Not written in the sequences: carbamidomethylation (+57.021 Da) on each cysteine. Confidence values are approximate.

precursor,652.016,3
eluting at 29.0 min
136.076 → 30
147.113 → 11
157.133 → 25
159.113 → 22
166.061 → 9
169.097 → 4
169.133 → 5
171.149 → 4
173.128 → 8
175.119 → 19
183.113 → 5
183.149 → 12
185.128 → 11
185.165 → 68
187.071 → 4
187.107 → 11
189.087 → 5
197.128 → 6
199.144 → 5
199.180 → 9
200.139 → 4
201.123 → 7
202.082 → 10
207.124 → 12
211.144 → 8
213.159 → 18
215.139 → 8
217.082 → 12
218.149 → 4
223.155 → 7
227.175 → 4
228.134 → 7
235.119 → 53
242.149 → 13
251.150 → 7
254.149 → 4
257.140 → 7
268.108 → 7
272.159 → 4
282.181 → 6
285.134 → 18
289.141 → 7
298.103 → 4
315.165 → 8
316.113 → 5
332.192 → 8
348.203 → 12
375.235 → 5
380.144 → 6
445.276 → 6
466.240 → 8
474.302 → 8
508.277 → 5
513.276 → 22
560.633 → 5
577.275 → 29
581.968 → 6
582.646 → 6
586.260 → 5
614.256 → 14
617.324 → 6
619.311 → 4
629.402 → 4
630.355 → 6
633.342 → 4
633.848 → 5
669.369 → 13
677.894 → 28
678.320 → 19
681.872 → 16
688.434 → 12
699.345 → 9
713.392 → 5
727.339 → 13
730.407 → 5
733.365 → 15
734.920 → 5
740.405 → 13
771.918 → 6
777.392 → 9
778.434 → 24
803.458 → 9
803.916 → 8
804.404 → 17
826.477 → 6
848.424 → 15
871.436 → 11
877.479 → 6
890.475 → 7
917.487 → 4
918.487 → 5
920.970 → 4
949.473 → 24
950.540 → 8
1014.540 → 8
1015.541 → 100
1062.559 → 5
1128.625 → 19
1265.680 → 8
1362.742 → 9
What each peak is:
y1 +R 175.12
y3 +TV 375.24
y4 +V 474.30
y6 +TI 688.43
y7 +D 803.46
y8 +D 918.49
y9 +P 1015.54
y9²⁺ 508.28
y10 +L 1128.63
y11 +H 1265.68
y11²⁺ 633.34
y12 +P 1362.74
y12²⁺ 681.87
y15²⁺ +SEY 871.44
y16²⁺ +V 920.97
b2 +IV 213.16
b3-H2O 282.18
a2 185.17
internal PHL 348.20
internal SEY 380.14
imm. Y 136.08
y11²⁺ iso1 633.85
Sequence: IVSEYPHLPDDTIVTVR (firm)
PTMs: none | Molecular formula: C88H140N22O28 | Intensity explained: 33% | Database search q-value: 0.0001 | Taxon: Methanothermobacter thermautotrophicus | Neutral mass: 1953.026 Da

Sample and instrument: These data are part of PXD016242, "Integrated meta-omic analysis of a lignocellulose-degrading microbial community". Recorded for this sample: organism: SEM1b microbial consortium (Ruminiclostridium thermocellum, Coprothermobacter proteolyticus, Methanothermobacter thermautotrophicus and others); material: cells from culture; medium: spruce cellulose medium; time: 13 h. The peptides come from proteins digested with trypsin. Instrument and fragmentation method: Q Exactive, HCD.